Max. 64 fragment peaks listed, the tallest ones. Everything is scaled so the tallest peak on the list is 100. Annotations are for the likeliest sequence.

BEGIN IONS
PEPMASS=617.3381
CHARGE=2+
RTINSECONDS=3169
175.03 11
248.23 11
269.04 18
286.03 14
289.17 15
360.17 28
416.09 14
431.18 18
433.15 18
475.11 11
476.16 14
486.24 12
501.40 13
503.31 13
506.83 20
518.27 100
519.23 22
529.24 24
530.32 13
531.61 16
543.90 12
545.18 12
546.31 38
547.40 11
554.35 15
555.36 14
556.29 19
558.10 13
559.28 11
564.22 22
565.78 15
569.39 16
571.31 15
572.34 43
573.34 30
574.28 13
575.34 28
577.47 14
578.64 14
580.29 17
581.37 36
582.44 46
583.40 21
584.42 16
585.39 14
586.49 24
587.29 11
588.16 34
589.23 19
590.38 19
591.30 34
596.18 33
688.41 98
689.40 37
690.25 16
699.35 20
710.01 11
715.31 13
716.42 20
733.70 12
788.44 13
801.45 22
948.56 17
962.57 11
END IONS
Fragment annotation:
| m/z | ion |
|---|---|
| 175.03 | y1 |
| 269.04 | b2-NH3 |
| 286.03 | b2 |
| 289.17 | y2 |
| 360.17 | y3 |
| 431.18 | y4 |
| 433.15 | b3 |
| 518.27 | y5 |
| 519.23 | y5 M+1 |
| 529.24 | b4-NH3 |
| 546.31 | b4 |
| 547.40 | b4 M+1 |
| 688.41 | y7 |
| 689.40 | y7 M+1 |
| 699.35 | b6-NH3 |
| 716.42 | b6 |
| 801.45 | y8 |
| 948.56 | y9 |
Best hit: [Carbamyl]-KNFIAVSAANR (fairly high)
Molecular formula: C53H88N18O16 | Bond coverage: 8 of 10 | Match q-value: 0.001 | Protein: Myosin light chain kinase 2, skeletal/cardiac muscle (MYLK2, Q9H1R3) | Organism: Homo sapiens | Measured neutral mass: 1232.662 Da

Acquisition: Sample source (organism): Homo sapiens. Sample details: strain: 38HK (HPV38 E6/E7-transformed keratinocytes); material: nuclear protein extract; extract: tandem affinity purification (IgG then calmodulin). For digestion, trypsin was used. Which instrument and fragmentation? LTQ Orbitrap Elite and CID. MS2 resolution: low (0.5 m/z tolerance).